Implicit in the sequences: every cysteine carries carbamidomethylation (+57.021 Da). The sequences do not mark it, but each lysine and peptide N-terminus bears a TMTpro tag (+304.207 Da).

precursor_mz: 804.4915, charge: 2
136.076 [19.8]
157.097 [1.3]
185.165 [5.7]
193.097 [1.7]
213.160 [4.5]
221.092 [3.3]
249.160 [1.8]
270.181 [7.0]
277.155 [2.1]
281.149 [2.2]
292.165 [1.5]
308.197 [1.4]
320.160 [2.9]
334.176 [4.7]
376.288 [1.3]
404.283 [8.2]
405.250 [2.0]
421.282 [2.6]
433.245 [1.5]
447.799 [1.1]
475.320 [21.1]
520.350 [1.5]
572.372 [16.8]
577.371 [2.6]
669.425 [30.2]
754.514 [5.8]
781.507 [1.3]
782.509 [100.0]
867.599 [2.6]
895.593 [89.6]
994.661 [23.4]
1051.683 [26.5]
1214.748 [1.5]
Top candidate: VAPPLLVGYLVY, confident, 99%
Mods: only the fixed ones
Error: +1.6 ppm
Share of listed intensity explained: 99%
Cleavages seen: 10 of 11
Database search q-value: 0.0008
From protein: Cytochrome b-c1 complex subunit 8 (LOC103061502, A0A9F2NQI5)
Protein positions: 48-59
Taxon: Python bivittatus
Residues the ladder does not order: V11-Y12
Peak identities:
136.076 [19.8] [imm Y]
157.097 [1.3] [int. VG]
185.165 [5.7] [int. LV-CO]
193.097 [1.7] [int. GY-CO]
213.160 [4.5] [int. LV]
221.092 [3.3] [int. GY]
249.160 [1.8] [int. YL-CO]
270.181 [7.0] [int. LVG]
277.155 [2.1] [int. YL]
281.149 [2.2] [y2+]
292.165 [1.5] [unknown]
308.197 [1.4] [int. PPL]
320.160 [2.9] [int. VGY]
334.176 [4.7] [int. GYL]
376.288 [1.3] [a1+]
404.283 [8.2] [b1+]
405.250 [2.0] [unknown]
421.282 [2.6] [int. PPLL]
433.245 [1.5] [int. LVGY]
447.799 [1.1] [unknown]
475.320 [21.1] [b2+]
520.350 [1.5] [int. PPLLV]
572.372 [16.8] [b3+]
577.371 [2.6] [int. PPLLVG]
669.425 [30.2] [b4+]
754.514 [5.8] [a5+]
781.507 [1.3] [unknown]
782.509 [100.0] [b5+]
867.599 [2.6] [a6+]
895.593 [89.6] [b6+]
994.661 [23.4] [b7+]
1051.683 [26.5] [b8+]
1214.748 [1.5] [b9+]

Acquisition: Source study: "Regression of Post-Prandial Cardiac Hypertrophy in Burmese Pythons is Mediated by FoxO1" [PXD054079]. Sample origin: Python bivittatus. The sample: material: heart ventricle tissue; mixed: pooled feeding timepoints (TMT multiplex). Protein digestion was performed with trypsin. Instrument of acquisition: Q Exactive HF-X. Peaks come from MaxQuant's processed lists, in which most multiply charged fragments are given as 1+.